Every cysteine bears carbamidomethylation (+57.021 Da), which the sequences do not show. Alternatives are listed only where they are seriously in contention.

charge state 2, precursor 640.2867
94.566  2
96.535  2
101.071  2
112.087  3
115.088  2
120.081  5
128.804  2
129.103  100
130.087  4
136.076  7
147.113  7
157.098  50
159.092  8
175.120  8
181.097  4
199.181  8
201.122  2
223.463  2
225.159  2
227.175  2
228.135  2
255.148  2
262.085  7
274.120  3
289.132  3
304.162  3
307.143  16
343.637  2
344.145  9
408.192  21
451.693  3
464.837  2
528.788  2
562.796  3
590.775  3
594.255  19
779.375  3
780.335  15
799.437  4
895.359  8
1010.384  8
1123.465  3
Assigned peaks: 147.113 y1 +K, 307.143 y2 +C, 408.192 y3 +T, 594.255 y5 +GE, 780.335 y6 +W, 895.359 y7 +D, 1010.384 y8 +D, 1123.465 y9 +L, 157.098 b1 +(+43.01)-I, 130.087 y1-17, 289.132 y2-18, 129.103 a1, 262.085 internal TC, 344.145 internal LDD, 159.092 immonium W
Matches: {"(+43.01)-ILDDWGETCK": 0.99}
Explained intensity: 77%
Backbone bonds with an ion: 8 of 9
Protein: Mesencephalic astrocyte-derived neurotrophic factor (MANF, P55145)
Position in protein: 143-152
Neutral mass: 1278.559 Da
Stretches of unproven order: G6-E7

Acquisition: The sample was taken from Homo sapiens. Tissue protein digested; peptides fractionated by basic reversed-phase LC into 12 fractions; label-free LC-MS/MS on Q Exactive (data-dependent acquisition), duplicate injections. Sample details: material: lung tissue; clinical group: lung squamous cell carcinoma tumor; method: label-free LC-MS/MS, Q Exactive, basic reversed-phase fractionation; fraction: bRPLC fraction 09. The digest was prepared with trypsin. Fragmentation technique: HCD.